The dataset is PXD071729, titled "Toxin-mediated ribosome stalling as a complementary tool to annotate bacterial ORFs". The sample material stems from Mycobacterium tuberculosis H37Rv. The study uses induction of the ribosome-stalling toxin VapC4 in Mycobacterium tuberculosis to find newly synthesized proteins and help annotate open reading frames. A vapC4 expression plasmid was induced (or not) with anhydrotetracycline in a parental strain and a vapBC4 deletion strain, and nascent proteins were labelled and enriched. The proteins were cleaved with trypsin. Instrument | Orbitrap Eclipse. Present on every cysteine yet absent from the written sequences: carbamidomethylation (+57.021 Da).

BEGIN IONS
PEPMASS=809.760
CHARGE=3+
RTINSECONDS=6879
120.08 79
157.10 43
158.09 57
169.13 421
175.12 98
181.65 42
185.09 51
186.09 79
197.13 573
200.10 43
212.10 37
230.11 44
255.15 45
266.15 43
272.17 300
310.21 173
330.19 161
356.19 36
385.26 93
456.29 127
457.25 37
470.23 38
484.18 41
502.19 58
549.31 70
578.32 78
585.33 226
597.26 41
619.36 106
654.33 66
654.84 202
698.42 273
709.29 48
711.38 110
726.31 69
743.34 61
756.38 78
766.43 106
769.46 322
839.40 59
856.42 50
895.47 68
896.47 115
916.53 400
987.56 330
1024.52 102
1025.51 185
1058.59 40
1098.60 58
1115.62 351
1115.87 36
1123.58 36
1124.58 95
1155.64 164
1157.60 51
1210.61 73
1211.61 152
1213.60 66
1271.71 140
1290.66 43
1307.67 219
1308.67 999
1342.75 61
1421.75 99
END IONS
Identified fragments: y1 175.12, y2 272.17, y3 385.26, y4 456.29, y5 585.33, y6 698.42, y7 769.46, y8 916.53, y9 987.56, y10 1115.62, y12 1271.71, y13 1342.75, b2 186.09, b5 502.19, b8 743.34, b9 856.42, y2-NH3 255.15, y10-NH3 1098.60, y10-H2O^2 549.31, b5-H2O 484.18, b6-H2O 597.26, b8-NH3 726.31, a2 158.09, internal GV 157.10, internal QA 200.10, internal TQ-H2O 212.10, internal TQ 230.11, internal QAGV 356.19, imm F 120.08
Match: NADNSIGALTQAGVQAFALEAIPR, 99%
Modified residues: none; Explained intensity: 42%; From protein: NAD(P) transhydrogenase subunit alpha part 1 (pntAa, P96832); Protein positions: 102-125; Order not fixed by the main ion series: N1-A2, D3-S5, I6-A8, T10-Q11, G13-V14